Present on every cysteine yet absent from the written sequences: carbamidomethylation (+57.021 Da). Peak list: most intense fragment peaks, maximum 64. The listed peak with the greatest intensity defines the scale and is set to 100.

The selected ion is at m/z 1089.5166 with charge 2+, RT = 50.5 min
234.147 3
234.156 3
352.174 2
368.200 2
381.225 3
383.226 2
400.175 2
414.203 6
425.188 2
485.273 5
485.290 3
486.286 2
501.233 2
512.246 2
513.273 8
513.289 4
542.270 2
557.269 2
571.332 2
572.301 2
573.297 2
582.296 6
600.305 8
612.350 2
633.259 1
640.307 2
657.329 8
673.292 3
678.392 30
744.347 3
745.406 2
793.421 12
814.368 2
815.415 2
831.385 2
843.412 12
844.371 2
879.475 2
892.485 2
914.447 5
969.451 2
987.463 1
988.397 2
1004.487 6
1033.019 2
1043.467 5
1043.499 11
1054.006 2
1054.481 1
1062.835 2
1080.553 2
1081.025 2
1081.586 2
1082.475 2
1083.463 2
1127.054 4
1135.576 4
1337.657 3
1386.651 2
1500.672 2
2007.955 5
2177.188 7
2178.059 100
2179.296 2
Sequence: AVADGVSGWAEQDVDPSLFSK
Estimated probability: 0.99
Lower-ranked matches: none
Calculated mass: 2177.0277 Da
Precursor error: -4.1 ppm
Intensity explained: 70%
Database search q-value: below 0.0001
Observed mass: 2177.019 Da
Fragment matches:
  234.15 y2
  414.20 b5
  513.27 b6
  582.30 b7-H2O
  600.31 b7
  657.33 b8
  678.39 y6
  793.42 y7
  815.42 a9
  843.41 b9
  892.49 y8
  914.45 b10
  1004.49 y19^2+
  1043.50 b11
  1054.01 y20^2+
  1081.03 precursor-NH3^2+
  1135.58 y10
  1500.67 b15
  2007.96 y19
  2178.06 precursor

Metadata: The sample was obtained from Arabidopsis thaliana. Sample conditions: material: seedlings; time: 10 days; extract: anti-GFP immunoprecipitation. Peptides were generated by digestion with trypsin. Instrument: timsTOF Pro; fragmentation: CID.